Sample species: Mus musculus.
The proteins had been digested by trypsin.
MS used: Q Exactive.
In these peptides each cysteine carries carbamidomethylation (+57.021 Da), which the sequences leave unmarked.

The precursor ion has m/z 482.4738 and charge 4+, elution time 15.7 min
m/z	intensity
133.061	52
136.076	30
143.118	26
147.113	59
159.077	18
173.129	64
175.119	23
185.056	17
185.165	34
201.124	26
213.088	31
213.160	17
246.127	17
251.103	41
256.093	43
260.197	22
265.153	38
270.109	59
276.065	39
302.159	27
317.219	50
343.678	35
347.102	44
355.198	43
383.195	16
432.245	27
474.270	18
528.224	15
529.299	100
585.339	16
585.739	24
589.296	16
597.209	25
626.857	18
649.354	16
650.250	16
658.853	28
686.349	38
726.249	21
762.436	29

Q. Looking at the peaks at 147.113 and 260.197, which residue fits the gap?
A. Gap: 113.084 | Match: leucine or isoleucine (L/I) | Residue mass: 113.084

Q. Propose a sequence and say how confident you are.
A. DCAVKPCHSDEVPDGIK (prob. 0.99)

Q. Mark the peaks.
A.
147.113,y1
260.197,y2
317.219,y3
432.245,y4
529.299,y5
265.153,y5(2+)
276.065,b2
347.102,b3
528.224,b9(2+)
585.739,b10(2+)
270.109,int PDG
383.195,int PDGI
597.209,int PCHSD
726.249,int PCHSDE